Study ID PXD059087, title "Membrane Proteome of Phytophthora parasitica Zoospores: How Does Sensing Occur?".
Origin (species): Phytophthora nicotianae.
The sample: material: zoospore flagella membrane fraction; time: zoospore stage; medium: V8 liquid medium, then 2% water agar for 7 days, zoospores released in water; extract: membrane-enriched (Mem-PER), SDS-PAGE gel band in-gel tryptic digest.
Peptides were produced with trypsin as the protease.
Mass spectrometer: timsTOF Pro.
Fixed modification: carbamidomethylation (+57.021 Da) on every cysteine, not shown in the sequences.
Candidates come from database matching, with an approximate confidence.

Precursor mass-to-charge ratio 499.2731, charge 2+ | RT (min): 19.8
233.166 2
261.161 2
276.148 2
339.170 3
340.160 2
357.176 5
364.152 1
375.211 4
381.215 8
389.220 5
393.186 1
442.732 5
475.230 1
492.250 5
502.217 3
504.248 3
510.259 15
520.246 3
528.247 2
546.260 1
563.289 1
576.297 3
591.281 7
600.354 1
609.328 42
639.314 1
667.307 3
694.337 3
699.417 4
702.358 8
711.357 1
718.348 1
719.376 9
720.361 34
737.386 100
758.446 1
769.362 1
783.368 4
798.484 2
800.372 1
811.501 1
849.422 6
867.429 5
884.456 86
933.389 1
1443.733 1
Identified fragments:
a2 233.166
b2 261.161
internal-QVE-18 339.170
internal-QVE 357.176
internal-EYA 364.152
y3 381.215
b3 389.220
y7^2 442.732
y4-18 492.250
internal-FQVE 504.248
y4 510.259
internal-QVEY 520.246
y5 609.328
y6-18 719.376
y6-17 720.361
y6 737.386
y7-17 867.429
y7 884.456
Hits:
  IFQVEYAK (firm, 99%)
Modifications: none | Molecular formula: C48H72N10O13 | Calculated mass: 996.5280 Da | Mass error: +3.6 ppm | Matched intensity: 83% | Protein: Proteasome subunit alpha type-3 (AM587_10014140, W2GAZ9) | Species: Phytophthora nicotianae | Observed mass: 996.532 Da | Residues whose order the peaks leave open: Y6-K8